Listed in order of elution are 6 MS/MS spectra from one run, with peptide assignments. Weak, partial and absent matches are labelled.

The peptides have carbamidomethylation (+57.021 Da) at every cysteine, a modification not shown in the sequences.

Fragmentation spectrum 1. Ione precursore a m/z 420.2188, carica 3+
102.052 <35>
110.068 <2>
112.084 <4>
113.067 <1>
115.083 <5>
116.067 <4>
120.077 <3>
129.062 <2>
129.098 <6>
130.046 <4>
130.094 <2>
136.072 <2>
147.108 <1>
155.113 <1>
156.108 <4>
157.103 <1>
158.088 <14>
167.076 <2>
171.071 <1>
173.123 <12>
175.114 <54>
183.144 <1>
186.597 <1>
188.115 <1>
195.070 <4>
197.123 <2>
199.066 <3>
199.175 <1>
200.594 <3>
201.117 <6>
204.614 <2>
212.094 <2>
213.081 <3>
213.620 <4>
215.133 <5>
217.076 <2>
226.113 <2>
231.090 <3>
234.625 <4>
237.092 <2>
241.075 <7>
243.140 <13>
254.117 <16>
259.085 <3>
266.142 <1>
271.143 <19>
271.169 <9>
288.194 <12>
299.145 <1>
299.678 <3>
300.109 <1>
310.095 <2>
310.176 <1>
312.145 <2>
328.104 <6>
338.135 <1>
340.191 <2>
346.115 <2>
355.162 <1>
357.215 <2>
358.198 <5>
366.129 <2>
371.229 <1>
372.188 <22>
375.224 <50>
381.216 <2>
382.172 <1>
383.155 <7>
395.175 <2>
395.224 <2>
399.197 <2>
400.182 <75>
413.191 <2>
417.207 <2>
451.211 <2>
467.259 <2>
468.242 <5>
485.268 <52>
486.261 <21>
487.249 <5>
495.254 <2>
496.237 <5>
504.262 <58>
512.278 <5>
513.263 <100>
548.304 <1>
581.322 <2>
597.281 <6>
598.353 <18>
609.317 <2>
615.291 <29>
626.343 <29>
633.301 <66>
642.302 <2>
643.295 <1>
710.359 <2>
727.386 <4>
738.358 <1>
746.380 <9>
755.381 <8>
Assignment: no peptide assigned
Observed mass: 1257.635 Da

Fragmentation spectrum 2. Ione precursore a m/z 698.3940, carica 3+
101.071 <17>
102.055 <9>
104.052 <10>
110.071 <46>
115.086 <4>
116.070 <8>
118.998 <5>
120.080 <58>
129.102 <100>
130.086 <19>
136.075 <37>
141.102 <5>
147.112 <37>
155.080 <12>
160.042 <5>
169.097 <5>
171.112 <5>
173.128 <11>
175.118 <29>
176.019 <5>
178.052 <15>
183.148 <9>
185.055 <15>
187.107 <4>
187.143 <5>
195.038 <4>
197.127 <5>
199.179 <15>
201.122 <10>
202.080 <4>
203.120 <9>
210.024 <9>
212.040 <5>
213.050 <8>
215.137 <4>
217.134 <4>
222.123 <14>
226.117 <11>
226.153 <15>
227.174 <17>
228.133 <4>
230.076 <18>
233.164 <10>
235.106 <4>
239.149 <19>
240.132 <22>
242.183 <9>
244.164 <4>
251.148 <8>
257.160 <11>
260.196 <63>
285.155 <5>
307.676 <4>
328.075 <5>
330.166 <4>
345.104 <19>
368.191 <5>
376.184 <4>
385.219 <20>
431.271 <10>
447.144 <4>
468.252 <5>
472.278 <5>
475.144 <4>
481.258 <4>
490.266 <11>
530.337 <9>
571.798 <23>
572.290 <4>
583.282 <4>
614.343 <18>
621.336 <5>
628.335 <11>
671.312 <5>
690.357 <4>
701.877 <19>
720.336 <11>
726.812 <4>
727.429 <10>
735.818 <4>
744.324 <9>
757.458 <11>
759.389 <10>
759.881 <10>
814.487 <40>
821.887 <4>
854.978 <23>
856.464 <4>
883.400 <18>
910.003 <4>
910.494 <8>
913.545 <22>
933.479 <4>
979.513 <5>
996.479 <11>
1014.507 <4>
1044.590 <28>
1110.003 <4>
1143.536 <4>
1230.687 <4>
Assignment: QKQPGVGPASVMVGNLVAGKR
ID confidence: 0.99
Modifications: none; Backbone bonds with an ion: 10 of 20; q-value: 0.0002; Protein's organism: Mus musculus; Observed mass: 2092.160 Da
Explained peaks: 120.080 = b(2)-H2O++; 814.487 = y(8); 175.118 = y(1); 1044.590 = y(10); 854.978 = y(18)++; 913.545 = y(9); 240.132 = b(2)-NH3; 385.219 = b(3); 239.149 = b(2)-H2O; 101.071 = a(1); 257.160 = b(2); 757.458 = y(7); 226.117 = int GPA; 431.271 = y(4); 104.052 = imm(M); 530.337 = y(5); 910.494 = y(19)-NH3++; 621.336 = b(6)-NH3; 368.191 = b(3)-NH3; 285.155 = int GNL; 1230.687 = y(12); 228.133 = int VAG; 910.003 = y(19)-H2O++; 933.479 = b(10)-NH3

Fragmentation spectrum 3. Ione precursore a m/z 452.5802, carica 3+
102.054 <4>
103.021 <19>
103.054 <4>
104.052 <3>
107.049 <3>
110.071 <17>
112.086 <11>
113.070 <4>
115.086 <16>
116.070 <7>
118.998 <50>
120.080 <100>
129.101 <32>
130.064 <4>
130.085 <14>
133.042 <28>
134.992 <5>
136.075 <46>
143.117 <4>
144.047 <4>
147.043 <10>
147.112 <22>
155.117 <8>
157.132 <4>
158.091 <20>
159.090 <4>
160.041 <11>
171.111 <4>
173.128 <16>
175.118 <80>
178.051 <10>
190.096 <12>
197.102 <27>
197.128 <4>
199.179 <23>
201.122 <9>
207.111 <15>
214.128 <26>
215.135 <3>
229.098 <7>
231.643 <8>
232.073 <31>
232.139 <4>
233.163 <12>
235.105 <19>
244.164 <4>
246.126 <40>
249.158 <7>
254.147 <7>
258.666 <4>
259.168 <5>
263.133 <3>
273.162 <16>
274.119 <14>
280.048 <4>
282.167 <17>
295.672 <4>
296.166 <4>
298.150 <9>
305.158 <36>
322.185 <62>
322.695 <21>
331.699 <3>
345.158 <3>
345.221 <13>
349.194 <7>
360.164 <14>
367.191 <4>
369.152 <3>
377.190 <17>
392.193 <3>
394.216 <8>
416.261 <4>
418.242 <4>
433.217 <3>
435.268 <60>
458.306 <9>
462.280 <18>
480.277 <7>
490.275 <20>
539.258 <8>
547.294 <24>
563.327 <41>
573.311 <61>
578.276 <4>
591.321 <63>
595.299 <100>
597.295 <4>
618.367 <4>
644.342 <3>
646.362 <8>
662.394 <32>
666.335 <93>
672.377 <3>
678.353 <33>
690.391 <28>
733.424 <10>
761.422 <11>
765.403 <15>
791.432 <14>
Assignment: GRYLTVACIFR
ID confidence: 0.99
Modifications: only the fixed ones; Backbone bonds with an ion: 9 of 10; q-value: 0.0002; Protein's organism: Mus musculus; Observed mass: 1354.719 Da
Explained peaks: 120.080 = imm(F); 595.299 = y(4); 666.335 = y(5); 175.118 = y(1); 591.321 = b(5); 322.185 = y(2); 573.311 = b(5)-H2O; 435.268 = y(3); 136.075 = imm(Y); 563.327 = a(5); 246.126 = int CI-CO; 305.158 = y(2)-NH3; 662.394 = a(6); 232.073 = int AC; 133.042 = imm(C(cam)); 690.391 = b(6); 197.102 = b(2)-NH3; 214.128 = b(2); 158.091 = y(1)-NH3; 490.275 = b(4); 462.280 = a(4); 377.190 = b(3); 173.128 = int TV-CO; 765.403 = y(6); 274.119 = int CI; 360.164 = b(3)-NH3; 112.086 = imm(R-NH3); 761.422 = b(7); 298.150 = y(4)++; 201.122 = int TV; 349.194 = a(3); 143.117 = int VA-CO; 418.242 = y(3)-NH3; 578.276 = y(4)-NH3; 171.111 = int VA; 296.166 = b(5)++; 672.377 = b(6)-H2O; 345.158 = int ACI

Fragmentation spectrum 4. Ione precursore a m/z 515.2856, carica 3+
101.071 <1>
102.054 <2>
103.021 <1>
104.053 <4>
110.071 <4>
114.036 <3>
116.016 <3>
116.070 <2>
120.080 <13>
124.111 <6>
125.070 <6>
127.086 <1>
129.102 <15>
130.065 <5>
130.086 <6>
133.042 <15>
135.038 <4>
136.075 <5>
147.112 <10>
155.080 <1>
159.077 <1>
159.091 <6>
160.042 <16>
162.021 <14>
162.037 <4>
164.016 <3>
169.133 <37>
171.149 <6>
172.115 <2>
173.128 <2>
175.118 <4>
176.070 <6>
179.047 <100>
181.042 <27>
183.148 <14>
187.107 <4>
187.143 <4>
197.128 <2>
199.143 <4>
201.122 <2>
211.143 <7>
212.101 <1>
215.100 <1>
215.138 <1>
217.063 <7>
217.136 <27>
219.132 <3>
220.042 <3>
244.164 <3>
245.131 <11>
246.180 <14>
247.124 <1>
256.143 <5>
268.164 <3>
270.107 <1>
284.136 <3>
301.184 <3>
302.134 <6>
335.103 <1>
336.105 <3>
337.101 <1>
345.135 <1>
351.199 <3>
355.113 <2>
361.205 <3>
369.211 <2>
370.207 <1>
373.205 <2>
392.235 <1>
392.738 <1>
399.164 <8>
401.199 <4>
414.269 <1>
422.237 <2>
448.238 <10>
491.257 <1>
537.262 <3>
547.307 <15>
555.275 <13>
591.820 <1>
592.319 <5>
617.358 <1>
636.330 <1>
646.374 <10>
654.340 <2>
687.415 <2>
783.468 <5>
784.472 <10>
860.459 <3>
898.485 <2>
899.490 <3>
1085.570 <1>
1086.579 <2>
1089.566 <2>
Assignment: LMPLGTADVVVSDVK
ID confidence: 0.99
Modifications: none; Backbone bonds with an ion: 9 of 14; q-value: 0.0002; Protein's organism: Mus musculus; Observed mass: 1542.835 Da
Explained peaks: 217.136 = a(2); 129.102 = y(1)-H2O; 547.307 = y(5); 246.180 = y(2); 245.131 = b(2); 448.238 = y(4); 646.374 = y(6); 147.112 = y(1); 130.086 = y(1)-NH3; 104.053 = imm(M); 361.205 = y(3); 860.459 = y(8); 1089.566 = y(11)

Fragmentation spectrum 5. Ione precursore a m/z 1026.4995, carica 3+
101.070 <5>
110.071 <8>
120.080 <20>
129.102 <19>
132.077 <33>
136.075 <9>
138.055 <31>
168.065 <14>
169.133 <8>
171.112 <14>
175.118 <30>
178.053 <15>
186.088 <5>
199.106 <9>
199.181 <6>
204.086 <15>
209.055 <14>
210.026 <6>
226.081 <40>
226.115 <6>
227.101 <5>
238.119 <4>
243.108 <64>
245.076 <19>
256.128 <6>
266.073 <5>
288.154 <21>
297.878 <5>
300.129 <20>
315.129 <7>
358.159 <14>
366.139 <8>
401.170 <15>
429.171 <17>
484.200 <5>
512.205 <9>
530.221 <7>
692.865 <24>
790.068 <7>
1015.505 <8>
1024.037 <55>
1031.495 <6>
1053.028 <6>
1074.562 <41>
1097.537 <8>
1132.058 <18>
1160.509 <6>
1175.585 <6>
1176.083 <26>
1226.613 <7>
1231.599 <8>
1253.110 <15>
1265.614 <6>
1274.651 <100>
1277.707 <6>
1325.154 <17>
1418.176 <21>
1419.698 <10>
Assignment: NQGETPTSDTPGTFFLPASLSANNTPTRR
ID confidence: 0.90
Modifications: none; Backbone bonds with an ion: 10 of 28; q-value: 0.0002; Protein's organism: Mus musculus; Observed mass: 3076.477 Da
Explained peaks: 1274.651 = y(24)++; 243.108 = b(2); 1024.037 = y(19)++; 1074.562 = y(20)++; 226.081 = b(2)-NH3; 175.118 = y(1); 692.865 = y(13)++; 1418.176 = y(27)++; 288.154 = int SLS; 300.129 = b(3); 120.080 = imm(F); 1132.058 = y(21)++; 1325.154 = y(25)++; 429.171 = b(4); 171.112 = int TP-CO; 199.106 = int TP; 512.205 = b(5)-H2O; 530.221 = b(5); 315.129 = int QGE; 1265.614 = y(24)-H2O++; 256.128 = int TPG; 1175.585 = y(22)++; 186.088 = int QG; 101.070 = imm(Q); 238.119 = int TPG-H2O

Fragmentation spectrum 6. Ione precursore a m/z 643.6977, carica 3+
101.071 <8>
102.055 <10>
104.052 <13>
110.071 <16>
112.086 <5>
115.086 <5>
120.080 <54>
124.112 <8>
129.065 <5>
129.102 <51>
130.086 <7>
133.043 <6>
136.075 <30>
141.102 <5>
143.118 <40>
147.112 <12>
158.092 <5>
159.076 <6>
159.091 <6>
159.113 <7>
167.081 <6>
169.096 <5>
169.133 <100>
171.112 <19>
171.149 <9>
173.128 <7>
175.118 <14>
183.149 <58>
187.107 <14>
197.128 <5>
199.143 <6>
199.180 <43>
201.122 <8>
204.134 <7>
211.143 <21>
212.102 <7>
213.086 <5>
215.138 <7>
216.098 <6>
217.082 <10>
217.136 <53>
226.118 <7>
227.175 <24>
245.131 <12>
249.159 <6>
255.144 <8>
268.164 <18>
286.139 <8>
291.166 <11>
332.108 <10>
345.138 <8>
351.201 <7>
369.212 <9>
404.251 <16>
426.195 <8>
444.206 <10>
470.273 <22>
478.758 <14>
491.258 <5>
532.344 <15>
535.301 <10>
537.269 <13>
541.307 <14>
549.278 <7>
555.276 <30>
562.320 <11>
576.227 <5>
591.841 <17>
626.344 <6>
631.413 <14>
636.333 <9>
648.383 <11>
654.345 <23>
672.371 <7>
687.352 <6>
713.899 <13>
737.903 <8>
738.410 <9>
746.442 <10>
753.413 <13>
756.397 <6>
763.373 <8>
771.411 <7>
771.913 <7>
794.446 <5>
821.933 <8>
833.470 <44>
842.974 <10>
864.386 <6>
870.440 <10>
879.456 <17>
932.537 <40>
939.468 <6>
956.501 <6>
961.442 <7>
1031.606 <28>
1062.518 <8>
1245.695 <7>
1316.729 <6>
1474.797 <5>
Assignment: LMPLGTADVVVSDVKLSGK
ID confidence: 0.99
Modifications: none; Backbone bonds with an ion: 15 of 18; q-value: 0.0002; Protein's organism: Mus musculus; Observed mass: 1928.071 Da
Explained peaks: 217.136 = a(2); 129.102 = y(1)-H2O; 833.470 = y(8); 932.537 = y(9); 555.276 = int PLGTAD; 1031.606 = y(10); 268.164 = int PLG; 404.251 = y(4); 532.344 = y(5); 631.413 = y(6); 187.107 = y(2)-NH3; 104.052 = imm(M); 147.112 = y(1); 245.131 = b(2); 291.166 = y(3); 562.320 = y(17)+++; 842.974 = y(17)++; 746.442 = y(7); 369.212 = int PLGT; 738.410 = y(15)++ iso1; 345.138 = int GTAD; 286.139 = int ADV; 737.903 = y(15)++; 204.134 = y(2); 1245.695 = y(12); 130.086 = y(1)-NH3; 1316.729 = y(13); 794.446 = y(16)++; 1474.797 = y(15)

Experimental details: The specimen is from Mus musculus. Serial centrifugation of culture supernatant, 100,000 g pellet; NP-40 lysis, DTT/iodoacetamide, two-step trypsin digestion; C18 nanoLC 220 min gradient, Q Exactive data-dependent top15 HCD. The sample: strain: RAW264.7; material: small extracellular vesicles from maturing osteoclasts; treatment: RANKL 100 ng/mL and M-CSF 10 ng/mL; medium: alpha-MEM with 10% FBS; extract: 100,000 g pellet, tryptic digest. Protease for the digest: trypsin. MS/MS acquired on Q Exactive.